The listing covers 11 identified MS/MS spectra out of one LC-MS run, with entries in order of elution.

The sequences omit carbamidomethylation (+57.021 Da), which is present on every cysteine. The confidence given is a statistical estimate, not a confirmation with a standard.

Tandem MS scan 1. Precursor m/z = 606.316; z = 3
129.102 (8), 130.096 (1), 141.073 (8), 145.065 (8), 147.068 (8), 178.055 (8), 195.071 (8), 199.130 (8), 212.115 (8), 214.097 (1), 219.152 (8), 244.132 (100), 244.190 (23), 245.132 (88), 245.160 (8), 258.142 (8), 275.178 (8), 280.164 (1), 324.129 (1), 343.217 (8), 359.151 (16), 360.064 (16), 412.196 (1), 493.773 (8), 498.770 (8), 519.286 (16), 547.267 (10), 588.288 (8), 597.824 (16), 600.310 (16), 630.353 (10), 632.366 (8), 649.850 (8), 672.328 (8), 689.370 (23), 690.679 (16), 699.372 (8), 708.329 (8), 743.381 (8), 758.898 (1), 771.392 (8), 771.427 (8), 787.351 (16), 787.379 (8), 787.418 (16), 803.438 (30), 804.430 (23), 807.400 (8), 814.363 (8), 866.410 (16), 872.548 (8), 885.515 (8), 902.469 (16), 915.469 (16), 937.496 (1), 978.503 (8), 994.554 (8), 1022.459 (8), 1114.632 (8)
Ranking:
  GSVGEKNDKVNGLALCR (prob. 99%)
Fragment ions: y4 at 519.286; y5 at 632.366; y6 at 689.370; y7 at 803.438; y8 at 902.469; y11(2+) at 630.353; y13(2+) at 758.898; y14(2+) at 787.418; b2 at 145.065; b3 at 244.132; b7 at 672.328; b8 at 787.351; b9 at 915.469; b13(2+) at 649.850; b5-18 at 412.196; b10-18(2+) at 498.770; precursor-18(3+) at 600.310; y7 isotope at 804.430

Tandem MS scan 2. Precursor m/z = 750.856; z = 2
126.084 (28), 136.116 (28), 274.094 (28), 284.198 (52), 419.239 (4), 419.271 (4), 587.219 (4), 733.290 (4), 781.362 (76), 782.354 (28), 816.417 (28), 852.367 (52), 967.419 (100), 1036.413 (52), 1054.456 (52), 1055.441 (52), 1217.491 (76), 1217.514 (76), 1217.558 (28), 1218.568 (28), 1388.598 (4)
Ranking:
  LGIYSDAGTQTCSK (prob. 90%)
Fragment ions: y7 at 781.362; y9 at 967.419; y10 at 1054.456; y11 at 1217.514; b3 at 284.198; y7 isotope at 782.354; y10 isotope at 1055.441

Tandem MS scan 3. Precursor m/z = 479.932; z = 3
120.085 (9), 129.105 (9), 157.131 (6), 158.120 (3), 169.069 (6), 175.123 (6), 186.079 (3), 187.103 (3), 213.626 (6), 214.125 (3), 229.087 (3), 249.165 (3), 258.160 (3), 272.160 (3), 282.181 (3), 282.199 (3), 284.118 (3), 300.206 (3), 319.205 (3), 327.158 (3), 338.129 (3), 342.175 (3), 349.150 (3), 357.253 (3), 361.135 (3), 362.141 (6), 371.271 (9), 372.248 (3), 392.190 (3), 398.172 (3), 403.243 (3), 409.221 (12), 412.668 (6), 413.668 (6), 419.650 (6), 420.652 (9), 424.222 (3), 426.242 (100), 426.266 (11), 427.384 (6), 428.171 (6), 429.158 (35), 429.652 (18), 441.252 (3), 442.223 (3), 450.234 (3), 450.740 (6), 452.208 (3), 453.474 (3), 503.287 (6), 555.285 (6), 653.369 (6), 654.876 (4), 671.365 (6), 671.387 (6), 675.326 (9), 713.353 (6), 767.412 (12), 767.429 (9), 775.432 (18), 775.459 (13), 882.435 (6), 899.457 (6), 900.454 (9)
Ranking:
  VSLASNVNNLPGPR (prob. 90%)
Fragment ions: y1 at 175.123; y4 at 426.242; y4(2+) at 213.626; y6 at 653.369; y7 at 767.412; b2 at 187.103; b7 at 671.365; b9 at 899.457; y4-17 at 409.221; b3-18 at 282.181; b6-17 at 555.285; b9-17 at 882.435; int. SLA at 272.160; int. NNL at 342.175; y4(2+) isotope at 214.125

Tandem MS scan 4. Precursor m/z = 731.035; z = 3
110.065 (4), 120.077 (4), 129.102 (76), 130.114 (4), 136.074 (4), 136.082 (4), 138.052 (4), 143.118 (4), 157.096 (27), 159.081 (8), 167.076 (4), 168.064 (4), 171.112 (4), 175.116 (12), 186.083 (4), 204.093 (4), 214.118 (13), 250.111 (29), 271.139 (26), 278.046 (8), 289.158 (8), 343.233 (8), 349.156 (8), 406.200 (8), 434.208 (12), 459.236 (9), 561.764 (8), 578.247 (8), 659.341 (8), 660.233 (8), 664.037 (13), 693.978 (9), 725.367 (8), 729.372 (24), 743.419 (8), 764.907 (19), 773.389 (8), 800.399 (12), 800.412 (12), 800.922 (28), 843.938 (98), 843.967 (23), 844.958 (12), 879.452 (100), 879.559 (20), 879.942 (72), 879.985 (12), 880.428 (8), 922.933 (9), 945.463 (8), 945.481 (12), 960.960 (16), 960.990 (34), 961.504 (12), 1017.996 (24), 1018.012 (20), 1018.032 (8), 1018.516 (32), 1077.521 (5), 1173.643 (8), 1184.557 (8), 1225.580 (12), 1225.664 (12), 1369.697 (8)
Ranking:
  GVNYASAAAGIRDETGQQLGGR (prob. 90%)
Fragment ions: y1 at 175.116; y3 at 289.158; y9 at 945.481; y14(2+) at 729.372; y15(2+) at 764.907; y16(2+) at 800.412; y17(2+) at 843.938; y18(2+) at 879.452; y19(2+) at 960.990; y20(2+) at 1017.996; b2 at 157.096; b3 at 271.139; b4 at 434.208; y13-17 at 1369.697; a2 at 129.102; precursor-17(3+) at 725.367; int. GI-28 at 143.118; int. GI at 171.112; int. GQ at 186.083; int. VN at 214.118; int. NYA at 349.156; immonium Y at 136.074; y18(2+) isotope at 879.942; y19(2+) isotope at 961.504

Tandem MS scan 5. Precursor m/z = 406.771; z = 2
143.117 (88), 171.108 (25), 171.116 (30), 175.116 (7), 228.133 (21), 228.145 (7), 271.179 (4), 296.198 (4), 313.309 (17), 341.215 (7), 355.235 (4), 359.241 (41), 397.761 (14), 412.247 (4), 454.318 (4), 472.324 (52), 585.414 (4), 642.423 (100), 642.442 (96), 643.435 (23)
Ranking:
  GLGLIAIR (prob. 99%)
Organism: Vitis vinifera
Fragment ions: y1 at 175.116; y3 at 359.241; y4 at 472.324; y5 at 585.414; y6 at 642.423; b2 at 171.116; b3 at 228.133; b4 at 341.215; b5 at 454.318; y2-17 at 271.179; y4-17(2+) at 228.145; a2 at 143.117; precursor-18(2+) at 397.761; int. GLIA at 355.235; y6 isotope at 643.435

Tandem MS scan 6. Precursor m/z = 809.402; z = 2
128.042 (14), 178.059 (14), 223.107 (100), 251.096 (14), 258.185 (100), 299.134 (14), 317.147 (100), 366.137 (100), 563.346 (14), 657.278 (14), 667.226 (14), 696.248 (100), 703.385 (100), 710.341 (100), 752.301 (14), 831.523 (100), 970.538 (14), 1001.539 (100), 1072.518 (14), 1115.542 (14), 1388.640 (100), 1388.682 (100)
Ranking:
  TQSWNGIQQEITGR (prob. 90%)
Fragment ions: y6 at 703.385; y9 at 1001.539; y10 at 1115.542; y12 at 1388.682; b3 at 317.147; b3-18 at 299.134; b6-17 at 657.278

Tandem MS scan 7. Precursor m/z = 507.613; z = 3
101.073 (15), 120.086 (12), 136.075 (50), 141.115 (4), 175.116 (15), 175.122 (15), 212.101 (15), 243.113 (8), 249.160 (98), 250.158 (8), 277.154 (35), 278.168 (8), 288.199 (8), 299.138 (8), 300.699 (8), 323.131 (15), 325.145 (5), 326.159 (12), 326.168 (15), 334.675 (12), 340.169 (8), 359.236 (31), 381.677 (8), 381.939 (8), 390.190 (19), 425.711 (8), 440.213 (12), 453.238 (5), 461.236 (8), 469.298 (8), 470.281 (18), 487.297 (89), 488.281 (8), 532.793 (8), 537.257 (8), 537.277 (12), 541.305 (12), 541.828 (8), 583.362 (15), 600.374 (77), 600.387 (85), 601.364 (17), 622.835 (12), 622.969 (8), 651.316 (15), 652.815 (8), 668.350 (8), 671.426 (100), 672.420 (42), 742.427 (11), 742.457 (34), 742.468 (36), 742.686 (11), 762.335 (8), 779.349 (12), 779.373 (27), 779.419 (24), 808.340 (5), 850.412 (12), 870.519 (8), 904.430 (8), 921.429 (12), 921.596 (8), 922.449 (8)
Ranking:
  LYYPNQAALQALR (prob. 99%)
Organism: Vitis vinifera
Fragment ions: y1 at 175.116; y2 at 288.199; y3 at 359.236; y4 at 487.297; y5 at 600.387; y5(2+) at 300.699; y6 at 671.426; y7 at 742.457; y8 at 870.519; y10(2+) at 541.305; y11(2+) at 622.835; b2 at 277.154; b3 at 440.213; b4 at 537.277; b5 at 651.316; b6 at 779.373; b7 at 850.412; b8 at 921.429; y4-17 at 470.281; y5-17 at 583.362; y10-17(2+) at 532.793; b6-17 at 762.335; b8-17 at 904.430; a2 at 249.160; int. PN at 212.101; int. NQ at 243.113; immonium Q at 101.073; immonium Y at 136.075; y6 isotope at 672.420

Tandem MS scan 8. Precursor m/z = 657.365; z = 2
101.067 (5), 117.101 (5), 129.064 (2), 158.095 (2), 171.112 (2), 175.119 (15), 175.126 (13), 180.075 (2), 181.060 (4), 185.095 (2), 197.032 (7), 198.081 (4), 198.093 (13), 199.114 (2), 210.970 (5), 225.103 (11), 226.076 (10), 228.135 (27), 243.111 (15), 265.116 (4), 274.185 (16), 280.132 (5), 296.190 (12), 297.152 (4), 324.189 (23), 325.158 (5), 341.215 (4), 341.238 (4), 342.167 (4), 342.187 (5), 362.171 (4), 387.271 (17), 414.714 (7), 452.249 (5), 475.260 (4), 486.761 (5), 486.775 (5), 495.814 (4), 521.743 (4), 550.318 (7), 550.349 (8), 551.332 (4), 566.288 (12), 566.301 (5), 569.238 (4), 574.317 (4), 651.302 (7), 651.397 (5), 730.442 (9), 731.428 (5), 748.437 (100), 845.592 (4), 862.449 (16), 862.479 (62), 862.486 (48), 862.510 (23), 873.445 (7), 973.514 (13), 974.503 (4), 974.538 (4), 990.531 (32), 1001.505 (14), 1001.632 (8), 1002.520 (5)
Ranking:
  [-17.0265]-QIVQNPTYIVR (prob. 99%)
Fragment ions: y1 at 175.119; y2 at 274.185; y3 at 387.271; y4 at 550.349; y5 at 651.397; y6 at 748.437; y7 at 862.479; y8 at 990.531; b3 at 324.189; b4 at 452.249; b5 at 566.288; y1-17 at 158.095; y6-18 at 730.442; y8-17 at 973.514; y8-18(2+) at 486.761; a3 at 296.190; int. VQ at 228.135; int. QN at 243.111; int. TY at 265.116; int. IVQ at 341.215; int. PTY at 362.171; int. PTYI at 475.260; int. PTYIV at 574.317; y8-17 isotope at 974.503

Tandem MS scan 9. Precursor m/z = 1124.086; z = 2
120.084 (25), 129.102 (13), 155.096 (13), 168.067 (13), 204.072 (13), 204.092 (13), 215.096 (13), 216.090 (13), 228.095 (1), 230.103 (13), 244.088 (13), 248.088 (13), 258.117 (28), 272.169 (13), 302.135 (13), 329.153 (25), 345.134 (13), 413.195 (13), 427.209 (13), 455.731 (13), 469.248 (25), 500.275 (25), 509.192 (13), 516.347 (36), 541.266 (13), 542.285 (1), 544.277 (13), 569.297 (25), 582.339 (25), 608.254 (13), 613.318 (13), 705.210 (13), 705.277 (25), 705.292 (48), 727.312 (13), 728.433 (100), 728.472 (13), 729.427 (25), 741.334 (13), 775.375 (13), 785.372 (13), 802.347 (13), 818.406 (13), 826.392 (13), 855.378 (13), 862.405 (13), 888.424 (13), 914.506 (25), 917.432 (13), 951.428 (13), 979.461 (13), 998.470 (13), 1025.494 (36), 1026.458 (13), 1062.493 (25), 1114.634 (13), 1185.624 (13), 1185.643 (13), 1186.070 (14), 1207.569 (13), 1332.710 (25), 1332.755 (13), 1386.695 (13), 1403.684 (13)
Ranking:
  GTIDLSQEAFASIADPDAGKIK (prob. 90%)
Fragment ions: y5 at 516.347; y7 at 728.433; y9 at 914.506; y11 at 1114.634; y12 at 1185.643; y13 at 1332.710; b3 at 272.169; b5 at 500.275; b10 at 1062.493; y1-18 at 129.102; y19-18(2+) at 979.461; b6-18 at 569.297; b8-18 at 826.392; b14-18 at 1386.695; int. PDAGK at 469.248; y7 isotope at 729.427

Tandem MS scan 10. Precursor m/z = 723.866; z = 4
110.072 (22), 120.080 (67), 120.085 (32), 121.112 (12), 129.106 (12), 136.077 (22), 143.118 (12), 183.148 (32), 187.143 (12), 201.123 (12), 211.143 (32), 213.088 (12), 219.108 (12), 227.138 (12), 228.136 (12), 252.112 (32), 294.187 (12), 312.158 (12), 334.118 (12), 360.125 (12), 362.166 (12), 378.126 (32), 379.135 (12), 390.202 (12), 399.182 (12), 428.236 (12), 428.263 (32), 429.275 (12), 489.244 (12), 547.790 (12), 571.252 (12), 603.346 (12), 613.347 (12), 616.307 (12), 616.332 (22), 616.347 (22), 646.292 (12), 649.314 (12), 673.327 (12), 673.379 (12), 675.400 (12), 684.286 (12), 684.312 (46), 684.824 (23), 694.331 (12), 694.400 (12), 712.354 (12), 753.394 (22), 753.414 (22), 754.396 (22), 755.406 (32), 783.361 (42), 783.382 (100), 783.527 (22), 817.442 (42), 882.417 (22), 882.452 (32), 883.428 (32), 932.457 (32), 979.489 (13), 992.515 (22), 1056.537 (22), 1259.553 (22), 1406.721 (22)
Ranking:
  NHFGDLVVFDDPITLDNNLHSTPVGR (prob. 90%)
Fragment ions: y4 at 428.263; y6 at 616.347; y7 at 753.394; y10(2+) at 547.790; y13(2+) at 712.354; y15(2+) at 817.442; y17(2+) at 932.457; b2 at 252.112; b3 at 399.182; b6 at 684.312; b7 at 783.382; b8 at 882.452; b11 at 1259.553; y13-17 at 1406.721; int. VFD at 362.166; int. FDD at 378.126; immonium H at 110.072; immonium F at 120.080; int. FDD isotope at 379.135

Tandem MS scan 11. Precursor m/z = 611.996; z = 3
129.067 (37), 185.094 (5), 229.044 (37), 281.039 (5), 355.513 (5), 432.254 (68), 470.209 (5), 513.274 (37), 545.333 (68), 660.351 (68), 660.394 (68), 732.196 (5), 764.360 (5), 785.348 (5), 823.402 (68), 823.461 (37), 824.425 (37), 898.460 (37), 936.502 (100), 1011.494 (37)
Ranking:
  IGGSLQDQVLYDIGSLR (prob. 90%)
Fragment ions: y4 at 432.254; y5 at 545.333; y6 at 660.351; y7 at 823.402; y8 at 936.502; b9 at 898.460; b10 at 1011.494

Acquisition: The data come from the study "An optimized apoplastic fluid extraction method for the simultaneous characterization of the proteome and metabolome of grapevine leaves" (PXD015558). Organism: Vitis vinifera. The study optimises a vacuum-infiltration-centrifugation method to extract apoplastic fluid from grapevine leaves for simultaneous proteome and metabolome profiling. Two cultivars, Trincadeira and Regent, were sampled from clonal plants. Proteins were fractionated by 1D gel and digested in-gel. The sample: material: leaf apoplastic fluid; extract: apoplastic proteins, methanol/ammonium acetate precipitated, in-gel trypsin digest. Cleaved with trypsin. Instrument for these spectra: TripleTOF 6600.